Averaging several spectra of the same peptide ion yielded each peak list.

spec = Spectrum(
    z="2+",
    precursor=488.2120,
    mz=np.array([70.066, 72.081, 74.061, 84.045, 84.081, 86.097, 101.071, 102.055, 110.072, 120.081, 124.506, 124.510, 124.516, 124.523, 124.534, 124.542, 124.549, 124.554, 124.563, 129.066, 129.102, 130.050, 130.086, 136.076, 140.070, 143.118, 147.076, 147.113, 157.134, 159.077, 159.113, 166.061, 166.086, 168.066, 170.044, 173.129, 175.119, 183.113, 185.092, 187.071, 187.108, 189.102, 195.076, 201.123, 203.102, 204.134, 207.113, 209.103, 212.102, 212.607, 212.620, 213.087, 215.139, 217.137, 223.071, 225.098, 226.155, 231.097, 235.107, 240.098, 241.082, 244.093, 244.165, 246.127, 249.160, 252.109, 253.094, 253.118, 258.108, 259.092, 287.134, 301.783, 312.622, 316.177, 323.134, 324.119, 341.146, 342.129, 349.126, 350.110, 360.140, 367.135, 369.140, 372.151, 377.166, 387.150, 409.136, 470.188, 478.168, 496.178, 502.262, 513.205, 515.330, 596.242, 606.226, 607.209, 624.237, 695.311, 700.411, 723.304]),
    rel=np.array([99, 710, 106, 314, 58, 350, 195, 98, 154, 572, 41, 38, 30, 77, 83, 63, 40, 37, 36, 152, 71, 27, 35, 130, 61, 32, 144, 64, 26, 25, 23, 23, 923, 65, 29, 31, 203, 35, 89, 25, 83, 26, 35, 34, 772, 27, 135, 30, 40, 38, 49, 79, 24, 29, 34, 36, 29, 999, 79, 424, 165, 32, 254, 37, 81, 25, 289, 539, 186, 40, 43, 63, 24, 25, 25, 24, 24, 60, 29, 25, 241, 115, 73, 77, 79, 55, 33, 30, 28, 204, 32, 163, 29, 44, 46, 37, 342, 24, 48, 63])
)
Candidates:
1. DHNEQVSF 0.99
Modifications: none
Chemical formula: C41H58N12O16
Monoisotopic mass: 974.4094 Da
Protein: Threonine synthase (thrC, P00934)
Taxon: Escherichia coli
Stretches of unproven order: D1-H2
Peak assignments: Imm-V (72.081), Imm-E-H2O (84.045), Imm-Q (101.071), Imm-E (102.055), Imm-H (110.072), Imm-F (120.081), y_1 (166.086), a_2 (225.098), y_2-H2O (235.107), b_2 (253.094), y_2 (253.118), b_5++ (312.622), b_3-H2O (349.126), b_3-NH3 (350.110), b_3 (367.135), int(NEQ) (372.151), b_4-H2O (478.168), b_4 (496.178), a_5 (596.242), b_5-H2O (606.226), b_5-NH3 (607.209), b_5 (624.237), a_6 (695.311), b_6 (723.304)

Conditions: The sample is from Escherichia coli. Dissociation method: HCD.